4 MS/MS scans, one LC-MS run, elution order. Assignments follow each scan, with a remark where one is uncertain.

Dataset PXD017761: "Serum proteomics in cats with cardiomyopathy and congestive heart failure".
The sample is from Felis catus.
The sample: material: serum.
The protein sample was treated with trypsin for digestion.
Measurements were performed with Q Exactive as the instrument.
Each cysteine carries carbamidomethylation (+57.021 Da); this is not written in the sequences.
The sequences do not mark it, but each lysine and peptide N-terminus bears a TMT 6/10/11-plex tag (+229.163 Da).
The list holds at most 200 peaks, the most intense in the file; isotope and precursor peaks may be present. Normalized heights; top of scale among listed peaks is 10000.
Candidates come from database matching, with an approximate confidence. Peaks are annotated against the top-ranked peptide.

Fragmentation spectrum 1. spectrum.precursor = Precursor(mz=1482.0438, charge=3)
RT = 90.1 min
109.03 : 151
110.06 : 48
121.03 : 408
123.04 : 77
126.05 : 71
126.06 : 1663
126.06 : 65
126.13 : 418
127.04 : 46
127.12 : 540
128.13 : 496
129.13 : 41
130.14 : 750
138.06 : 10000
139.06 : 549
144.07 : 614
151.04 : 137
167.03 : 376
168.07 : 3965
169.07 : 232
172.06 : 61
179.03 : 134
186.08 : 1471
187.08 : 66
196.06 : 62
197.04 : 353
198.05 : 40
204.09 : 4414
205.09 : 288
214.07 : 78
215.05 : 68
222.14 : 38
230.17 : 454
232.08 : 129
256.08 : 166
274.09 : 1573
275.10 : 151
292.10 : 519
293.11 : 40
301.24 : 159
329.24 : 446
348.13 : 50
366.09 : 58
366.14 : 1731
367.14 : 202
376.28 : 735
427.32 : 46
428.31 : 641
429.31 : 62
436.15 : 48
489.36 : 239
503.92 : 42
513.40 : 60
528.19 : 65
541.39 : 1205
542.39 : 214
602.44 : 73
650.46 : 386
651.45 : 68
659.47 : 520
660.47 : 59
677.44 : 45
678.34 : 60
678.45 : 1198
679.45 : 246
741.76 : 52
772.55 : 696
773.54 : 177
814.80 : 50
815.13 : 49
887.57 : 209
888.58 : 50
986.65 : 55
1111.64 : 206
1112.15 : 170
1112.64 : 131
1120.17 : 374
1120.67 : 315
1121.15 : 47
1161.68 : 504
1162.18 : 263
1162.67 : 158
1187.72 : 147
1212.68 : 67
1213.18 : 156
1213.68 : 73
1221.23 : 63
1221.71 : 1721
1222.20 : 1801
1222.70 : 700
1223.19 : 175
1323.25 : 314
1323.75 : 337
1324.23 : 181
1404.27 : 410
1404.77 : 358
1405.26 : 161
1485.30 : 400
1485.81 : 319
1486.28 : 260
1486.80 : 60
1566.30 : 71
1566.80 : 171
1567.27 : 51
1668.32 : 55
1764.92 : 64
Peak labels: 376.28 is y1, 489.36 is y2, 659.47 is y4, 772.55 is y5, 887.57 is y6, 1187.72 is y9, 329.24 is b1, 428.31 is b2, 541.39 is b3, 678.45 is b4, 301.24 is a1, 650.46 is a4, 138.06 is oxonium HexNAc fragment, 144.07 is oxonium HexNAc fragment, 168.07 is oxonium HexNAc-2H2O, 186.08 is oxonium HexNAc-H2O, 204.09 is oxonium HexNAc, 274.09 is oxonium NeuAc-H2O, 292.10 is oxonium NeuAc, 366.14 is oxonium HexHexNAc, 1120.17 is Y0++, 1221.71 is Y1++, 1323.25 is Y2++, 1404.27 is Y3++, 1485.30 is Y4++, 230.17 is tag ion, 126.13 is reporter ion, 127.12 is reporter ion, 128.13 is reporter ion, 129.13 is reporter ion, 130.14 is reporter ion, 139.06 is oxonium HexNAc fragment iso1, 169.07 is oxonium HexNAc-2H2O iso1, 187.08 is oxonium HexNAc-H2O iso1, 205.09 is oxonium HexNAc iso1, 275.10 is oxonium NeuAc-H2O iso1, 293.11 is oxonium NeuAc iso1, 367.14 is oxonium HexHexNAc iso1, 429.31 is b2 iso1, 542.39 is b3 iso1, 660.47 is y4 iso1, 679.45 is b4 iso1, 888.58 is y6 iso1, 1120.67 is Y0++ iso1, 1222.20 is Y1++ iso1, 1222.70 is Y1++ iso2, 1223.19 is Y1++ iso3, 1323.75 is Y2++ iso1, 1404.77 is Y3++ iso1, 1485.81 is Y4++ iso1
Putative peptide: VVLHPN(HexNAc4Hex5NeuAc2)YSNVDIGLIK, probability 0.90

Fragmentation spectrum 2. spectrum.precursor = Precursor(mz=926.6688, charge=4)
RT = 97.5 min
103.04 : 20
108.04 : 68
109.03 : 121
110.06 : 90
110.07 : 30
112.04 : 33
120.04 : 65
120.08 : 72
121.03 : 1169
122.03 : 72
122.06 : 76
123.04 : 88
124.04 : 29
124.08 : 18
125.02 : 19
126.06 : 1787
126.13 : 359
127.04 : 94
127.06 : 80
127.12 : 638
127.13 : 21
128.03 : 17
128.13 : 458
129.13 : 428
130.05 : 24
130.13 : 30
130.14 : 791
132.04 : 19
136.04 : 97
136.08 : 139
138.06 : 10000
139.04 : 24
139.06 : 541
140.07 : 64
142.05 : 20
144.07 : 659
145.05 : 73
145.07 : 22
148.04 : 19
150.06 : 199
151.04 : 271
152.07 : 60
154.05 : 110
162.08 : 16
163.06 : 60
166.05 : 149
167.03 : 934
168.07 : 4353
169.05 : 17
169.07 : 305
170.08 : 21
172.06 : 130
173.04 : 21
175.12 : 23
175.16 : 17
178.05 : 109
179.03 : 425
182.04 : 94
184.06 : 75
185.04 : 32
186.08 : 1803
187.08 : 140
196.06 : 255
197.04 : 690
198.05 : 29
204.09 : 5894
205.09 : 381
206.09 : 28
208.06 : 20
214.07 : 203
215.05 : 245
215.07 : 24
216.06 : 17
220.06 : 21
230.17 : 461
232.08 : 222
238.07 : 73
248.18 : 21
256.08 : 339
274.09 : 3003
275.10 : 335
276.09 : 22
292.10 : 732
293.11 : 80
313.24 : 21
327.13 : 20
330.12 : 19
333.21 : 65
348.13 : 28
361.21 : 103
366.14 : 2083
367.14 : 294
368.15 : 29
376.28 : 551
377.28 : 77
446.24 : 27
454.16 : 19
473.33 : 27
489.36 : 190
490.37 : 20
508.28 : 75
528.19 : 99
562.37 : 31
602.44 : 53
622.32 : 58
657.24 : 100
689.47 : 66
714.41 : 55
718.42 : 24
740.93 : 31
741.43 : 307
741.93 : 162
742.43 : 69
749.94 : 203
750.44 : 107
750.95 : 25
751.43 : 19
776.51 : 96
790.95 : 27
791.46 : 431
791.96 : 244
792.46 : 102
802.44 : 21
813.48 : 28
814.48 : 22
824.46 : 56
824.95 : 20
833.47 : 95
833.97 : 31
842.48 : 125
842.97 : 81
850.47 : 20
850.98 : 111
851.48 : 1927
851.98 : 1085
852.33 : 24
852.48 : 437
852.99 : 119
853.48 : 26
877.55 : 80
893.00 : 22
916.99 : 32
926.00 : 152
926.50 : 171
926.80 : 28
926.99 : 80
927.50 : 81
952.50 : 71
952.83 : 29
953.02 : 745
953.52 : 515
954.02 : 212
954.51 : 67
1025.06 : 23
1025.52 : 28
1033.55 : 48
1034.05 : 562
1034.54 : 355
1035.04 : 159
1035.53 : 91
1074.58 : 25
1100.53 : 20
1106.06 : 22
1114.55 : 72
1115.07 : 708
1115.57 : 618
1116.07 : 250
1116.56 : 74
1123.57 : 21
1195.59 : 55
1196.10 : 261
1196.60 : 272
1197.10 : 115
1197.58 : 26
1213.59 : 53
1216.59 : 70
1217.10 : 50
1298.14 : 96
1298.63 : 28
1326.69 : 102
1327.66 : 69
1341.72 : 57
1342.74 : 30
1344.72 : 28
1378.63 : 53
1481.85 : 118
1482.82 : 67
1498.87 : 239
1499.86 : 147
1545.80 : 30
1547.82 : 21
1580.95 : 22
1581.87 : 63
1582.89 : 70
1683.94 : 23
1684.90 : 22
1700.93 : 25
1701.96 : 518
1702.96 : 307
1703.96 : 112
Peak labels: 376.28 is y1, 489.36 is y2, 361.21 is b1, 138.06 is oxonium HexNAc fragment, 144.07 is oxonium HexNAc fragment, 168.07 is oxonium HexNAc-2H2O, 186.08 is oxonium HexNAc-H2O, 204.09 is oxonium HexNAc, 274.09 is oxonium NeuAc-H2O, 292.10 is oxonium NeuAc, 366.14 is oxonium HexHexNAc, 657.24 is oxonium HexHexNAcNeuAc, 749.94 is Y0++, 851.48 is Y1++, 953.02 is Y2++, 1034.05 is Y3++, 1115.07 is Y4++, 1196.10 is Y5++, 1498.87 is Y0, 1701.96 is Y1, 230.17 is tag ion, 126.13 is reporter ion, 127.12 is reporter ion, 127.13 is reporter ion, 128.13 is reporter ion, 129.13 is reporter ion, 130.13 is reporter ion, 130.14 is reporter ion, 139.06 is oxonium HexNAc fragment iso1, 145.07 is oxonium HexNAc fragment iso1, 169.07 is oxonium HexNAc-2H2O iso1, 187.08 is oxonium HexNAc-H2O iso1, 205.09 is oxonium HexNAc iso1, 206.09 is oxonium HexNAc iso2, 275.10 is oxonium NeuAc-H2O iso1, 293.11 is oxonium NeuAc iso1, 367.14 is oxonium HexHexNAc iso1, 368.15 is oxonium HexHexNAc iso2, 377.28 is y1 iso1, 490.37 is y2 iso1, 750.44 is Y0++ iso1, 851.98 is Y1++ iso1, 852.48 is Y1++ iso2, 852.99 is Y1++ iso3, 953.52 is Y2++ iso1, 954.02 is Y2++ iso2, 1034.54 is Y3++ iso1, 1035.04 is Y3++ iso2, 1035.53 is Y3++ iso3, 1115.57 is Y4++ iso1, 1116.07 is Y4++ iso2, 1116.56 is Y4++ iso3, 1196.60 is Y5++ iso1, 1197.10 is Y5++ iso2, 1499.86 is Y0 iso1, 1702.96 is Y1 iso1, 1703.96 is Y1 iso2
Putative peptide: MFN(HexNAc4Hex5NeuAc2)TSSLLK, probability 0.90

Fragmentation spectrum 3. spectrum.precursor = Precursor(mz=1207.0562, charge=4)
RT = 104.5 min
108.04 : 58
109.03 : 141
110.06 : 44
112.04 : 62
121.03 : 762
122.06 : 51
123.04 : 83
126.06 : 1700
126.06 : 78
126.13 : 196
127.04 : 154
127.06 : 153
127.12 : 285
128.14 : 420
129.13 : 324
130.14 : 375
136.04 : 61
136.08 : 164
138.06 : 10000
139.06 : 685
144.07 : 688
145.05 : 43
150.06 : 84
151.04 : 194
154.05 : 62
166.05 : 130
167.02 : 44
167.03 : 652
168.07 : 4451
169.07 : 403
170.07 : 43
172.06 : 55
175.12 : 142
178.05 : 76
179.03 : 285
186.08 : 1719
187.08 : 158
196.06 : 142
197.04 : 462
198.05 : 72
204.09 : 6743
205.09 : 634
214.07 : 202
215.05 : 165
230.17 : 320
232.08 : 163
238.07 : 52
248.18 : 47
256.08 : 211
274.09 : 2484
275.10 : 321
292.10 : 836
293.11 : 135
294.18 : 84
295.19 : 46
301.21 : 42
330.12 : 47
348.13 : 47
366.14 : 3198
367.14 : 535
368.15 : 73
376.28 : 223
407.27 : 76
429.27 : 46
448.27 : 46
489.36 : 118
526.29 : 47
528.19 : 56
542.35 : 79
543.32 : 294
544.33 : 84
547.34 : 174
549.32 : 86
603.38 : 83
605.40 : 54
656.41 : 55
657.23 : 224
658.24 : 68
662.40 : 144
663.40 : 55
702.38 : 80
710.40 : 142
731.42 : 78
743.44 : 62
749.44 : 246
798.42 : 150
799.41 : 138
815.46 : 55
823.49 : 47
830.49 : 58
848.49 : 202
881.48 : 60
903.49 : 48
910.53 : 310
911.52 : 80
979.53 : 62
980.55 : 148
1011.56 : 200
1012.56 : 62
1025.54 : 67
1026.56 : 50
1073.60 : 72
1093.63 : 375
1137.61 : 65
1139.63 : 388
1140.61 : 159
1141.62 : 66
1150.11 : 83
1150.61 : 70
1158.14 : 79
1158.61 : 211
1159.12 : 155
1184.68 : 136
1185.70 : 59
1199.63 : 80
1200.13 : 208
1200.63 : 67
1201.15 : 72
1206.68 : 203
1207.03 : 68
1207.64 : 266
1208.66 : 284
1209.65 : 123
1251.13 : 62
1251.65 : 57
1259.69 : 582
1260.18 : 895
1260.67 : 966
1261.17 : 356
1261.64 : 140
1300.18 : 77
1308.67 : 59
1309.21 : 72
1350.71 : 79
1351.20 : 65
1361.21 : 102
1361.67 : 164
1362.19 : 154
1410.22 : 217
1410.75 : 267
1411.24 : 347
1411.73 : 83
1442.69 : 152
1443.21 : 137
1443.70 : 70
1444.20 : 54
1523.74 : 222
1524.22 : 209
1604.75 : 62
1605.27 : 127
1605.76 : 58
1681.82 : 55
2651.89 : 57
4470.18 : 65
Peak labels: nothing assigned
Putative peptide: unknown

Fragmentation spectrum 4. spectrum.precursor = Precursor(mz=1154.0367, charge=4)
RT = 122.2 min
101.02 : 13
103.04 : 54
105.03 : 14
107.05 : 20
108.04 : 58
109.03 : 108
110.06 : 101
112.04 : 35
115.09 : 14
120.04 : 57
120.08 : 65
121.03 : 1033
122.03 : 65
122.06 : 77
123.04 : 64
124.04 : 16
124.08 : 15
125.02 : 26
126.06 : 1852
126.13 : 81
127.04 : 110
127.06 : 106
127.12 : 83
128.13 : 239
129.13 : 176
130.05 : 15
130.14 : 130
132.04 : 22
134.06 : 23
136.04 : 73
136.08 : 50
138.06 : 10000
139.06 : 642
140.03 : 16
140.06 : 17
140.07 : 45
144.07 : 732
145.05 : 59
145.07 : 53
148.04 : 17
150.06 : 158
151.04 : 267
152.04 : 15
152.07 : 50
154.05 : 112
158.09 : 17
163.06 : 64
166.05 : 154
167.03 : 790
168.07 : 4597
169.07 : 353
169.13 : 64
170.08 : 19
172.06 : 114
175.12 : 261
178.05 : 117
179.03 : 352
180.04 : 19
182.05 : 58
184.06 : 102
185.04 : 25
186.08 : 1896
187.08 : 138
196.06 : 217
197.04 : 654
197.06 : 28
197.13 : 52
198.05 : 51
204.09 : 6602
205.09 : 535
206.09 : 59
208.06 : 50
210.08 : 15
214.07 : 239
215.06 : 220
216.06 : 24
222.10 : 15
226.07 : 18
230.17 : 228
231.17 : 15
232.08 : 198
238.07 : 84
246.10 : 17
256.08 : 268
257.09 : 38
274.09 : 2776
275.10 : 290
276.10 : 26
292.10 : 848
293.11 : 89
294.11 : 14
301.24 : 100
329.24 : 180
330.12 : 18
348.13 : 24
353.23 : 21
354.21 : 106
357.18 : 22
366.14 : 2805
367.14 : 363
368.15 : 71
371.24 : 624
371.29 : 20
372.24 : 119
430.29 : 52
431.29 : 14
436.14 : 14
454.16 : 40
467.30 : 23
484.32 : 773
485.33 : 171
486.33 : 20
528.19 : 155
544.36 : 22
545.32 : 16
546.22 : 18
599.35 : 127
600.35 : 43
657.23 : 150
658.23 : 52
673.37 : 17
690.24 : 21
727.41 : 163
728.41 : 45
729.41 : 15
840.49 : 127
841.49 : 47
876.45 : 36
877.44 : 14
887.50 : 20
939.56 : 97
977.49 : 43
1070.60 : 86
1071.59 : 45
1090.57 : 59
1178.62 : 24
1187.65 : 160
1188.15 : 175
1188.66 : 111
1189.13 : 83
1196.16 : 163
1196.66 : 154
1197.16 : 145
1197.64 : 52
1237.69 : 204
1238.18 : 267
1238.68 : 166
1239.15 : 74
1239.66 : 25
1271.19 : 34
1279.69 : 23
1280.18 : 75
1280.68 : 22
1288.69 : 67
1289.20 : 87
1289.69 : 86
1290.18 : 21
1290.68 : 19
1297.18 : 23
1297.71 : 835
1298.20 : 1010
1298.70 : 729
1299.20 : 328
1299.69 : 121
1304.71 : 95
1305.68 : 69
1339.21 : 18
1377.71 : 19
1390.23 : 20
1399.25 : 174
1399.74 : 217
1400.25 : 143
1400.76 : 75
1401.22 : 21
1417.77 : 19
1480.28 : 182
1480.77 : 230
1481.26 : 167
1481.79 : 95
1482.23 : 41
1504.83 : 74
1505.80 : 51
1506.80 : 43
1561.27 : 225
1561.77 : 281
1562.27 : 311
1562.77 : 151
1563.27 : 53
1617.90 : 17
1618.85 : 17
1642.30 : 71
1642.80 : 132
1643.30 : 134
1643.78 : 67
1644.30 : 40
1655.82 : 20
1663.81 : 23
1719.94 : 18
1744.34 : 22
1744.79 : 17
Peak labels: 175.12 is y1, 371.24 is y3, 484.32 is y4, 599.35 is y5, 727.41 is y6, 840.49 is y7, 329.24 is b1, 353.23 is y3-H2O, 354.21 is y3-NH3, 138.06 is oxonium HexNAc fragment, 144.07 is oxonium HexNAc fragment, 168.07 is oxonium HexNAc-2H2O, 186.08 is oxonium HexNAc-H2O, 204.09 is oxonium HexNAc, 274.09 is oxonium NeuAc-H2O, 292.10 is oxonium NeuAc, 366.14 is oxonium HexHexNAc, 528.19 is oxonium Hex2HexNAc, 657.23 is oxonium HexHexNAcNeuAc, 1196.16 is Y0++, 1297.71 is Y1++, 1399.25 is Y2++, 1480.28 is Y3++, 169.13 is int. PV-CO, 197.13 is int. PV, 357.18 is int. LQD, 230.17 is tag ion, 126.13 is reporter ion, 127.12 is reporter ion, 128.13 is reporter ion, 129.13 is reporter ion, 130.14 is reporter ion, 139.06 is oxonium HexNAc fragment iso1, 140.06 is oxonium HexNAc fragment iso2, 145.07 is oxonium HexNAc fragment iso1, 169.07 is oxonium HexNAc-2H2O iso1, 187.08 is oxonium HexNAc-H2O iso1, 205.09 is oxonium HexNAc iso1, 206.09 is oxonium HexNAc iso2, 231.17 is tag ion iso1, 275.10 is oxonium NeuAc-H2O iso1, 276.10 is oxonium NeuAc-H2O iso2, 293.11 is oxonium NeuAc iso1, 294.11 is oxonium NeuAc iso2, 367.14 is oxonium HexHexNAc iso1, 368.15 is oxonium HexHexNAc iso2, 372.24 is y3 iso1, 485.33 is y4 iso1, 486.33 is y4 iso2, 600.35 is y5 iso1, 658.23 is oxonium HexHexNAcNeuAc iso1, 728.41 is y6 iso1, 841.49 is y7 iso1, 1196.66 is Y0++ iso1, 1197.16 is Y0++ iso2, 1298.20 is Y1++ iso1, 1298.70 is Y1++ iso2, 1299.20 is Y1++ iso3, 1399.74 is Y2++ iso1, 1400.25 is Y2++ iso2, 1400.76 is Y2++ iso3, 1480.77 is Y3++ iso1, 1481.26 is Y3++ iso2
Putative peptide: VTNETLSLSFMVLQDIPVR plus an N-glycan near 2222 Da; its composition is open, probability 0.90